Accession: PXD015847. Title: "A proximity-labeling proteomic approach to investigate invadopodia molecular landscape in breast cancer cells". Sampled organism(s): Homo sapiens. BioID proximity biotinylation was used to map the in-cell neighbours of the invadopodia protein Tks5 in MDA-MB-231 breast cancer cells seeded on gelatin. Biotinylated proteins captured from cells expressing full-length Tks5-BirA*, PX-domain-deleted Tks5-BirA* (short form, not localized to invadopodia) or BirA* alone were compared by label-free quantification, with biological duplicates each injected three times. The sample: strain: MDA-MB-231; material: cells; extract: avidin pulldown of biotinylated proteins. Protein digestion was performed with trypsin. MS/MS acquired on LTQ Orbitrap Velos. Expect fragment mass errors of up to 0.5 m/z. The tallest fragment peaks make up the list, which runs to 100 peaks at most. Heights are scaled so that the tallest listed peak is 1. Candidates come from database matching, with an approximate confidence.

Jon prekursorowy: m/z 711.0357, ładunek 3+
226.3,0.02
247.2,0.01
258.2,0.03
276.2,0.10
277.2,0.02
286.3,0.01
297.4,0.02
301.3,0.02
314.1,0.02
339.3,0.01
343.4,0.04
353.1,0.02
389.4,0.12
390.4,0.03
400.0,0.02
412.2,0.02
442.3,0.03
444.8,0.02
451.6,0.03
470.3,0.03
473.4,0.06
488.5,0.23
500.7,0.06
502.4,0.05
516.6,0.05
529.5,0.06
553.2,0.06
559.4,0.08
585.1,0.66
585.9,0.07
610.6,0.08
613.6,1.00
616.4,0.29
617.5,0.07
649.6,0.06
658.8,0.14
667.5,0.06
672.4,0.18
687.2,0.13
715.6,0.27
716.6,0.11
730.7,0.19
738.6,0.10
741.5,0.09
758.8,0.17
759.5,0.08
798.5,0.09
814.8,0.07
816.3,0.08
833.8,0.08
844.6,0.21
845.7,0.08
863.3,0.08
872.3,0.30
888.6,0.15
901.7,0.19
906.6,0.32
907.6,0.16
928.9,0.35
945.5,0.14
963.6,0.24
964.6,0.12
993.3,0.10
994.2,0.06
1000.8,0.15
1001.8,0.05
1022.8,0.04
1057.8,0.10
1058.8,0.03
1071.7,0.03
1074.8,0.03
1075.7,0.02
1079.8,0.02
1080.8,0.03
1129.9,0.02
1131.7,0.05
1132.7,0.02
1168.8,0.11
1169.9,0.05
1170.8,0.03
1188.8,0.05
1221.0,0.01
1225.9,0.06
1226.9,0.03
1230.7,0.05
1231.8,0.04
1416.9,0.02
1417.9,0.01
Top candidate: VQDSEISFPAGVE(cam)VQVLEK [fairly high, 90%]
Calculated monoisotopic mass: 2130.0845 Da
Error: +0.4 ppm
Intensity explained: 57%
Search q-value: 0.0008
Source protein: SH3 and PX domain-containing protein 2A (SH3PXD2A, Q5TCZ1)
Residues: 854-872
Species: Homo sapiens
Observed mass: 2130.085 Da
Stretches of unproven order: V1-D3, S4-E5
Fragment annotation: y2 = 276.2; b3 = 343.4; y3 = 389.4; y3 M+1 = 390.4; b4-H2O = 412.2; y7++ = 451.6; y4 = 488.5; b9++ = 502.4; b5 = 559.4; y11++ = 613.6; b6 = 672.4; y12++ = 687.2; y6 = 715.6; y6 M+1 = 716.6; y13++ = 730.7; b7-H2O = 741.5; b14++ = 758.8; b16++ = 872.3; b8-H2O = 888.6; y7 = 901.7; b8 = 906.6; b8 M+1 = 907.6; b17++ = 928.9; b18++ = 993.3; y8 = 1000.8; y8 M+1 = 1001.8; y9 = 1057.8; y9 M+1 = 1058.8; b10 = 1074.8; b10 M+1 = 1075.7; b11 = 1131.7; b11 M+1 = 1132.7; y11 = 1225.9; y11 M+1 = 1226.9; b12 = 1230.7; b12 M+1 = 1231.8; b13 = 1416.9; b13 M+1 = 1417.9